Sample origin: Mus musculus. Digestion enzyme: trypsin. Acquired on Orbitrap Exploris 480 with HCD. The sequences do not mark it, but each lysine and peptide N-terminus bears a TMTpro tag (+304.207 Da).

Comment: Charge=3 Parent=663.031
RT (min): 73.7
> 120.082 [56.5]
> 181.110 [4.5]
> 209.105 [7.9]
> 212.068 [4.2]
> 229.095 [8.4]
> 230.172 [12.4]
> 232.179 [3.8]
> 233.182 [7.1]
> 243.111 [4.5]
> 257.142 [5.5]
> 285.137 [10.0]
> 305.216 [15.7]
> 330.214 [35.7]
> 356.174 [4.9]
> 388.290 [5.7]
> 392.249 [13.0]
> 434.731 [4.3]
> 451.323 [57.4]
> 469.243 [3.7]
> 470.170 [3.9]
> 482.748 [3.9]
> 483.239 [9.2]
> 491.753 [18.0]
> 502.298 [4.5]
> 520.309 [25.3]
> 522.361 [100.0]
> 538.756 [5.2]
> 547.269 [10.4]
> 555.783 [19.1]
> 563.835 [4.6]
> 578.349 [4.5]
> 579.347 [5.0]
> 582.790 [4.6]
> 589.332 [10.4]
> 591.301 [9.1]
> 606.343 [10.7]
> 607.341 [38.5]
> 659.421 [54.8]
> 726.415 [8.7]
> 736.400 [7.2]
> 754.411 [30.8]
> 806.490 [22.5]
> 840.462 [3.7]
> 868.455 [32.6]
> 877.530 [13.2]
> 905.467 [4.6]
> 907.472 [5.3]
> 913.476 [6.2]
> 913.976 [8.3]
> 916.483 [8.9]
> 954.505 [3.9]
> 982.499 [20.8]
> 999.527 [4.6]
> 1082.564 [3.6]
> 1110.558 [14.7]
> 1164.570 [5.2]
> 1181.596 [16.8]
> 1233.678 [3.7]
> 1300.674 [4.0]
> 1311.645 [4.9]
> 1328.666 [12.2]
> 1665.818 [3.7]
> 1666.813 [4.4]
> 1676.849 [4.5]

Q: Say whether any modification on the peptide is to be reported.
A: No modifications to list.

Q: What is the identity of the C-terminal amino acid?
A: Lysine, i.e. K.

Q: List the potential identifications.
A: SQSFNNQAFHAK
Posterior probability: 0.99
Not ruled out: none in contention

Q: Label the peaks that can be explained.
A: 120.082 [imm. F]; 181.110 [internal-HA-CO]; 209.105 [internal-HA]; 229.095 [internal-NN]; 243.111 [internal-NQ]; 257.142 [internal-FH-CO]; 285.137 [internal-FH]; 305.216 [intact tag]; 330.214 [y3++]; 356.174 [internal-AFH]; 392.249 [b1+]; 451.323 [y1+]; 502.298 [b2-H2O+]; 520.309 [b2+]; 522.361 [y2+]; 579.347 [a3+]; 589.332 [b3-H2O+]; 607.341 [b3+]; 659.421 [y3+]; 726.415 [a4+]; 736.400 [b4-H2O+]; 754.411 [b4+]; 806.490 [y4+]; 840.462 [a5+]; 868.455 [b5+]; 877.530 [y5+]; 954.505 [a6+]; 982.499 [b6+]; 1082.564 [a7+]; 1110.558 [b7+]; 1164.570 [b8-NH3+]; 1181.596 [b8+]; 1233.678 [y8+]; 1300.674 [a9+]; 1311.645 [b9-NH3+]; 1328.666 [b9+]

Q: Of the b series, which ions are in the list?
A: b1, b2, b3, b4, b5, b6, b7, b8 and b9.

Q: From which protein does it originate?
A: Serine/threonine-protein phosphatase 4 regulatory subunit 4 (Ppp4r4, Q8C0Y0), residues 775 to 786.

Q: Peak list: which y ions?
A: y1, y2, y3, y4, y5 and y8.